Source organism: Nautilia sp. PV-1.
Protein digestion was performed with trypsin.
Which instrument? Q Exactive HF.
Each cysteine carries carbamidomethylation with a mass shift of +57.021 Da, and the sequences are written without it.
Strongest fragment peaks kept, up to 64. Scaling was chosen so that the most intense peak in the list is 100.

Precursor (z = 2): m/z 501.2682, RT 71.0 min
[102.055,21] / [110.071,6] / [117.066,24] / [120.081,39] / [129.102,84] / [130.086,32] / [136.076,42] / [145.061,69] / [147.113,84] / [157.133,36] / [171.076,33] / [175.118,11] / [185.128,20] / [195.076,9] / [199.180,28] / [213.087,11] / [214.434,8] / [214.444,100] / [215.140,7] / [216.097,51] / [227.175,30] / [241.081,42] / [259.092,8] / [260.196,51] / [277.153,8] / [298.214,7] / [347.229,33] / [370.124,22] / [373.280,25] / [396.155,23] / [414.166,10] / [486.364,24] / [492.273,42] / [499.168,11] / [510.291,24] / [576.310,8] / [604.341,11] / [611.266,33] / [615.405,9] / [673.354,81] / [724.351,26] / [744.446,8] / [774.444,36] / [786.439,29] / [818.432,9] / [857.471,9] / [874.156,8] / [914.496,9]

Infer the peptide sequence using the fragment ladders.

The precursor ion at m/z 501.2682 carries charge 2+, so its neutral mass is 1000.522 Da.

Take water plus a proton (19.018) as the start and read the y series from the C-terminus:
y1 147.113: +128.095 = K
y2 260.196: +113.083 = L/I
y3 347.229: +87.033 = S
y4 510.291: +163.062 = Y
y5 673.354: +163.063 = Y
y6 786.439: +113.085 = L/I
y7 857.471: +71.032 = A
y8 914.496: +57.025 = G
Delta mass, final y ion to intact peptide (MH+): 87.03 = S

Starting from a proton (1.007), the b series reads from the N-terminus:
b2 145.061: +144.054 = perhaps G + S (order unknown)
b3 216.097: +71.036 = A

Matched peptide: SGAIYYSIK. Calculated mass: 1000.523 Da. These steps cannot tell L from I.

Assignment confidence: near certain
Identified fragments:
117.066  a2
129.102  y1-H2O
130.086  y1-NH3
136.076  imm. Y
145.061  b2
147.113  y1
157.133  internal AI-CO
185.128  internal AI
216.097  b3
260.196  y2
277.153  internal IY
347.229  y3
396.155  internal YYS-H2O
414.166  internal YYS
510.291  y4
673.354  y5
786.439  y6
857.471  y7
914.496  y8